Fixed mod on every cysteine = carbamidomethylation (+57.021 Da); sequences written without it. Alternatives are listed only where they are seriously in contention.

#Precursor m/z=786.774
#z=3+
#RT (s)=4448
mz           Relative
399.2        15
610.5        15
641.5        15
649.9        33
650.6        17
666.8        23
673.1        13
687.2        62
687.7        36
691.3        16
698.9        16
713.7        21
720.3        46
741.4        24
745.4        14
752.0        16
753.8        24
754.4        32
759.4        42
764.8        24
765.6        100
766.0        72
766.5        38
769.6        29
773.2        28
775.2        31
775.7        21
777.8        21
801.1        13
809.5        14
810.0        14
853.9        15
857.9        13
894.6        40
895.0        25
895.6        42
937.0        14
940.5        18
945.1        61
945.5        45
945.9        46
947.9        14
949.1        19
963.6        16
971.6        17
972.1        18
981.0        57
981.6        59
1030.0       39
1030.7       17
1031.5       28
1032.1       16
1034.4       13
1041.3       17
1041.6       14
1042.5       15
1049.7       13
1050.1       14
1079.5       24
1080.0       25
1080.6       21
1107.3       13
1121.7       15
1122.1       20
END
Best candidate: VTVVATGIGM(+15.99)DKRPEITLVTNK, probability 99%
Elemental formula: C102H180N28O33S | Share of listed intensity explained: 26% | Bond coverage: 9 of 21
Annotation: 399.2 b4 | 649.9 y11²⁺ | 673.1 b13²⁺ | 687.2 y19³⁺ | 720.3 y20³⁺ | 741.4 b8 | 809.5 y14²⁺ | 894.6 y16²⁺ | 945.1 y17²⁺ | 981.0 y18²⁺ | 1030.0 y19²⁺ | 1049.7 b20²⁺ | 1079.5 y20²⁺

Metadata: Species: Escherichia coli. Recorded for this sample: material: cells. Cleaved with trypsin. Acquired on LTQ Orbitrap Elite. Fragments were measured at unit resolution, so match them within 0.5 m/z.